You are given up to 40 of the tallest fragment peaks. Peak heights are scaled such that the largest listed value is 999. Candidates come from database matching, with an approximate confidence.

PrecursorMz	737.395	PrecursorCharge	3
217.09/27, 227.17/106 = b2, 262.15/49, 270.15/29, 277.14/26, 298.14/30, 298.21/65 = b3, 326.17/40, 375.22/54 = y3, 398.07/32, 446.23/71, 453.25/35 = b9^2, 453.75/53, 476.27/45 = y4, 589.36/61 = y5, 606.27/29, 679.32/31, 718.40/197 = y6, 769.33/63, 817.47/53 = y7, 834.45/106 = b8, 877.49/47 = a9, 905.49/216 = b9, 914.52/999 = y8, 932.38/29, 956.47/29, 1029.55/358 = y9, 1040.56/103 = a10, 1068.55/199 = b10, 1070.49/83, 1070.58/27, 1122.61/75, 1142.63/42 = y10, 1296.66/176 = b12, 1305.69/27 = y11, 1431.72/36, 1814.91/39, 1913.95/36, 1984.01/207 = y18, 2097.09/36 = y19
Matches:
- ILAVGHNEAYLDPVELTLDK	confident, 99%
Chemical formula: C100H160N24O32; Theoretical neutral mass: 2209.1630 Da; Matched intensity: 79%; Cleavages seen: 13 of 19; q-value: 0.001; Source protein: Altered inheritance of mitochondria protein 6 (AIM6, Q07716); Position in protein: 151-170

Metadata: Origin (species): Saccharomyces cerevisiae. The digest was prepared with trypsin. For these measurements the instrument was impact II. Fragment peaks have been charge-reduced to 1+ wherever their charge could be determined.